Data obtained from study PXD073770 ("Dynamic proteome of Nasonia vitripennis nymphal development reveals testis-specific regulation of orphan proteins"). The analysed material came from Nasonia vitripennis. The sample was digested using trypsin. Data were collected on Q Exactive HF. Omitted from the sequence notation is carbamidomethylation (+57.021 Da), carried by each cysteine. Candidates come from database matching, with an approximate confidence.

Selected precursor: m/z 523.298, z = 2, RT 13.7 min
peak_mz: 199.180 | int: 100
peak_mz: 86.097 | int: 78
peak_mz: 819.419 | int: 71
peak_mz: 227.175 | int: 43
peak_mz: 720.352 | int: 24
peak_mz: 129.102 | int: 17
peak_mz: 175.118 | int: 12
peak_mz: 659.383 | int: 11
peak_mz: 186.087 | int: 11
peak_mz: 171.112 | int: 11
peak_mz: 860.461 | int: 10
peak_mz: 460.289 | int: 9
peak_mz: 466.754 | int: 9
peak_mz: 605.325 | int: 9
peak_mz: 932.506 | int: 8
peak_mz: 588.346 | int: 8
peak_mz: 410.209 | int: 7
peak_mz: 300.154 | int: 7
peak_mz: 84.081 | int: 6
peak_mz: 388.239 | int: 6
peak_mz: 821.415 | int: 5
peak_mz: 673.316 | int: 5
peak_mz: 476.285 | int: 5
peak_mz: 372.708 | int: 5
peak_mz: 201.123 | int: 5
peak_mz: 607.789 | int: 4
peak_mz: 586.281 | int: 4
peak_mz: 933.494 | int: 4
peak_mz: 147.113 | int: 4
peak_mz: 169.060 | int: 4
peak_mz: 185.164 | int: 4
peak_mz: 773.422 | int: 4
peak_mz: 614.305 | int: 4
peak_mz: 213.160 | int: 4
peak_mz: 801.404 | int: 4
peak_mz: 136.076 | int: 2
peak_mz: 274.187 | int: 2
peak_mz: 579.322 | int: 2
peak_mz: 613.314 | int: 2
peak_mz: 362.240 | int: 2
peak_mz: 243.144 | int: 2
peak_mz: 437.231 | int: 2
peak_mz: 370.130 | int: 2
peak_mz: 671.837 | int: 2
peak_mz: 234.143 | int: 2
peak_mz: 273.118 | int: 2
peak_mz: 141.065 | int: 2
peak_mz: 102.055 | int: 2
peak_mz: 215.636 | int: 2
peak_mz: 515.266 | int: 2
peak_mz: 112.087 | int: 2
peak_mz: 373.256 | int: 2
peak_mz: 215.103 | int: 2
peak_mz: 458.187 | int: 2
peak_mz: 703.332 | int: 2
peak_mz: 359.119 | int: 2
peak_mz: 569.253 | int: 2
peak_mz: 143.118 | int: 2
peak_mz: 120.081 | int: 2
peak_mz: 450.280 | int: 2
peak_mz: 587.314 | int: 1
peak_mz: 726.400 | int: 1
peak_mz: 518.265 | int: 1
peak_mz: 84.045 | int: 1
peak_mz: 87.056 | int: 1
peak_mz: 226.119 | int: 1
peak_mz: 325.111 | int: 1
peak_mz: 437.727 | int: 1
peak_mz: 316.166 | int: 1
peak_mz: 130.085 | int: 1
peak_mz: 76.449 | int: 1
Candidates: {"IIVDENKSK": "near certain"}
Modifications: none; Chemical formula: C45H80N12O16; Matched intensity: 71%
Fragment matches: {"84.045": "imm(E-H2O)", "84.081": "imm(K-NH3)", "86.097": "imm(L/I)", "87.056": "imm(N)", "102.055": "imm(E)", "129.102": "y1-H2O", "130.085": "y1-NH3", "147.113": "y1", "185.164": "IV-CO internal", "199.180": "a2", "213.160": "IV internal", "215.103": "VD internal", "227.175": "b2", "234.143": "y2", "243.144": "NK internal", "359.119": "DEN internal", "362.240": "y3", "410.209": "y7++", "458.187": "VDEN internal", "466.754": "y8++", "476.285": "y4", "587.314": "y5-H2O", "605.325": "y5", "703.332": "y6-NH3", "720.352": "y6", "801.404": "y7-H2O", "819.419": "y7", "932.506": "y8"}